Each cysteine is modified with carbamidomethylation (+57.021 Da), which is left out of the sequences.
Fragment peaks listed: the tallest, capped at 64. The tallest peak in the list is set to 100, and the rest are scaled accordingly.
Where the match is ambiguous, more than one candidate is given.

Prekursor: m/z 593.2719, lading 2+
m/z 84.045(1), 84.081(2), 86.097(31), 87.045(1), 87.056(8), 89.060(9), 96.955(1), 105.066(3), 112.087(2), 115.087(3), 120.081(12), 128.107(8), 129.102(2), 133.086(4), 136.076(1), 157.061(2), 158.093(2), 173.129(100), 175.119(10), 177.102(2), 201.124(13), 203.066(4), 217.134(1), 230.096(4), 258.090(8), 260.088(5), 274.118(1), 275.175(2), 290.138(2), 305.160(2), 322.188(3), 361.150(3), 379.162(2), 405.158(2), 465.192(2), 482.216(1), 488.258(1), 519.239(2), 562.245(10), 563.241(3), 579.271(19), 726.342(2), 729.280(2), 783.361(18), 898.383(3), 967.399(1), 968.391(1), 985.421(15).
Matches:
1. SISN(+0.98)GFPCFR [confident]
Modified residues: deamidation on N4
Theoretical neutral mass: 1184.5284 Da
Interpreted peaks: 86.097 -> imm L/I; 112.087 -> imm R-NH3; 120.081 -> imm F; 158.093 -> y1-NH3; 173.129 -> a2; 175.119 -> y1; 201.124 -> b2; 203.066 -> internal-SN(+0.98); 230.096 -> internal-PC-CO; 258.090 -> internal-PC; 260.088 -> internal-SN(+0.98)G; 305.160 -> y2-NH3; 322.188 -> y2; 405.158 -> internal-FPC; 465.192 -> y3-NH3; 482.216 -> y3; 562.245 -> y4-NH3; 579.271 -> y4; 726.342 -> y5; 783.361 -> y6; 898.383 -> y7; 968.391 -> y8-NH3; 985.421 -> y8

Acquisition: Proteins were subjected to digestion with trypsin. Precursors were fragmented using HCD.